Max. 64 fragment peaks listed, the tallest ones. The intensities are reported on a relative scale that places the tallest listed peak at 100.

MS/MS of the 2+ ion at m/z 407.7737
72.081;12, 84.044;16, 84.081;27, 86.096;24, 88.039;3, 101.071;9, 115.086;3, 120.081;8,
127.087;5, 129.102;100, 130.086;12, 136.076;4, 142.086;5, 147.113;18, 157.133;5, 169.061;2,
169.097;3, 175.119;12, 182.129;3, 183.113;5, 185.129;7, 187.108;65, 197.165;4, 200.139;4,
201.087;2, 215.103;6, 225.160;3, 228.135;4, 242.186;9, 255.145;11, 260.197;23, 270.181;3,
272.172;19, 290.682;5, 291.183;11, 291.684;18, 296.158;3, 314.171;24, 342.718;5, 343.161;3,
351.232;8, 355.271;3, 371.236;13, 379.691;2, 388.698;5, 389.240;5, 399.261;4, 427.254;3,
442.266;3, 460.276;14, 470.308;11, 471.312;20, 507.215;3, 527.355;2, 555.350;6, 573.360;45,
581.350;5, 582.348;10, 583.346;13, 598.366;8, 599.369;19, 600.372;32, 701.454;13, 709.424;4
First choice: LKLAEIK (99%)
Modifications: none | Molecular formula: C38H71N9O10 | Precursor error: +0.6 ppm | Backbone bonds with an ion: 6 of 6 | Order not fixed by the main ion series: none
Ions assigned:
72.081;12 ?, 84.044;16 E-H2O immonium, 84.081;27 K-NH3 immonium, 86.096;24 L/I immonium, 88.039;3 ?, 101.071;9 ?, 115.086;3 ?, 120.081;8 ?,
127.087;5 ?, 129.102;100 y1-H2O, 130.086;12 y1-NH3, 136.076;4 ?, 142.086;5 ?, 147.113;18 y1, 157.133;5 ?, 169.061;2 ?,
169.097;3 ?, 175.119;12 ?, 182.129;3 ?, 183.113;5 ?, 185.129;7 ?, 187.108;65 ?, 197.165;4 ?, 200.139;4 ?,
201.087;2 ?, 215.103;6 ?, 225.160;3 b2-NH3, 228.135;4 ?, 242.186;9 b2, 255.145;11 ?, 260.197;23 y2, 270.181;3 ?,
272.172;19 ?, 290.682;5 ?, 291.183;11 ?, 291.684;18 ?, 296.158;3 internal LAE-H2O, 314.171;24 internal LAE, 342.718;5 y6-NH3²⁺, 343.161;3 ?,
351.232;8 y6²⁺, 355.271;3 b3, 371.236;13 ?, 379.691;2 ?, 388.698;5 ?, 389.240;5 y3, 399.261;4 precursor-NH3²⁺, 427.254;3 internal LAEI,
442.266;3 y4-H2O, 460.276;14 y4, 470.308;11 ?, 471.312;20 ?, 507.215;3 ?, 527.355;2 a5, 555.350;6 b5, 573.360;45 y5,
581.350;5 ?, 582.348;10 ?, 583.346;13 ?, 598.366;8 ?, 599.369;19 ?, 600.372;32 ?, 701.454;13 y6, 709.424;4 ?

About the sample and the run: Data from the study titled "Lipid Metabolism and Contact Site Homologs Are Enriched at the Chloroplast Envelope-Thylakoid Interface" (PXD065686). The material is from Lathyrus oleraceus. The sample: material: chloroplast membrane fraction; extract: sucrose gradient membrane fraction, in-gel tryptic digest. Digestion of the proteins employed trypsin. Mass spectrometer used: Orbitrap Eclipse.